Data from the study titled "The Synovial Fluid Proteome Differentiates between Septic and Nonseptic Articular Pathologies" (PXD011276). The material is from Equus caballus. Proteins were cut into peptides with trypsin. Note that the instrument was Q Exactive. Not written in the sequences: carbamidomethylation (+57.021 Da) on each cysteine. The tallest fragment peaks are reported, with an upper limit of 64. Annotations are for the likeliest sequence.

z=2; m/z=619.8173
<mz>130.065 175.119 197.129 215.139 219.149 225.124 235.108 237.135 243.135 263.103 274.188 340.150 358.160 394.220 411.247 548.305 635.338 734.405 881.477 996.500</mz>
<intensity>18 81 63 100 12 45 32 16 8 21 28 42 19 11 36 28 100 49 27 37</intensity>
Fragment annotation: [(175.119, "y1+ +R"), (274.188, "y2+ +V"), (411.247, "y3+ +H"), (548.305, "y4+ +H"), (635.338, "y5+ +S"), (734.405, "y6+ +V"), (881.477, "y7+ +F"), (996.500, "y8+ +D"), (243.135, "b2+ +EL"), (358.160, "b3+ +D"), (394.220, "y3-NH3+"), (225.124, "b2-H2O+"), (340.150, "b3-H2O+"), (215.139, "a2+"), (235.108, "internal DF-CO"), (237.135, "internal HV"), (263.103, "internal DF")]
Rank 1: ELDFVSHHVR
Posterior probability: 99%
Modified residues: none | Molecular formula: C55H83N17O16 | Precursor error: -0.3 ppm | Bond coverage: 8 of 9 | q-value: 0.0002 | Neutral mass: 1237.620 Da | Order taken from the database: E1-L2